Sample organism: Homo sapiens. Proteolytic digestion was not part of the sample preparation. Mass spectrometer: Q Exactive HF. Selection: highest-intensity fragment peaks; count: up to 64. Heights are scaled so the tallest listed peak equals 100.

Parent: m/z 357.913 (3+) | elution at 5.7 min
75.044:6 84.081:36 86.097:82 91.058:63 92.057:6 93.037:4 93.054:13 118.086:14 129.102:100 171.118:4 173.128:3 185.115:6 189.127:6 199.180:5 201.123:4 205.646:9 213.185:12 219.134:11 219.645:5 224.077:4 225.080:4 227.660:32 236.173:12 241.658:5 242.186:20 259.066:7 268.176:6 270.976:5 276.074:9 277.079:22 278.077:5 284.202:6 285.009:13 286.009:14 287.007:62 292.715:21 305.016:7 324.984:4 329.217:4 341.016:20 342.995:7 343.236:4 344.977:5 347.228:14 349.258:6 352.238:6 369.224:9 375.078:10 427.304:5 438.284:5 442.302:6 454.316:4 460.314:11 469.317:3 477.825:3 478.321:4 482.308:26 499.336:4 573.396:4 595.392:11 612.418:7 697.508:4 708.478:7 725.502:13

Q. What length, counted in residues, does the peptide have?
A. It has 9 residues.

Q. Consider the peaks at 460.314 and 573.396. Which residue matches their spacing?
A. The gap is 113.082, which matches leucine or isoleucine (L/I), residue mass 113.084.

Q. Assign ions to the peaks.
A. 118.086 (y1+); 219.134 (y2+); 347.228 (y3+); 460.314 (y4+); 573.396 (y5+); 499.336 (b4+); 612.418 (b5+); 725.502 (b6+); 427.304 (b7++); 477.825 (b8++); 201.123 (y2-H2O+); 329.217 (y3-H2O+); 442.302 (y4-H2O+); 268.176 (b2-NH3+); 369.224 (b3-NH3+); 185.115 (b3-NH3++); 482.308 (b4-NH3+); 241.658 (b4-NH3++); 595.392 (b5-NH3+); 708.478 (b6-NH3+); 469.317 (b8-NH3++); 697.508 (a6+); 352.238 (p-NH3+++); 343.236 (internal IKT); 84.081 (imm K-NH3); 86.097 (imm L/I)

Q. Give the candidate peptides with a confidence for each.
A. KRTLLIKTV (prob. 0.99)

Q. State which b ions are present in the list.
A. b4, b5, b6, b7 and b8.

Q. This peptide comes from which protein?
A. Vimentin (VIM, P08670), residues 439 to 447.

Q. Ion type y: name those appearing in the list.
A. y1, y2, y3, y4 and y5.

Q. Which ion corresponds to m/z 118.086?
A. The signal at m/z 118.086 corresponds to y1+, namely the last residue (V), charge 1+.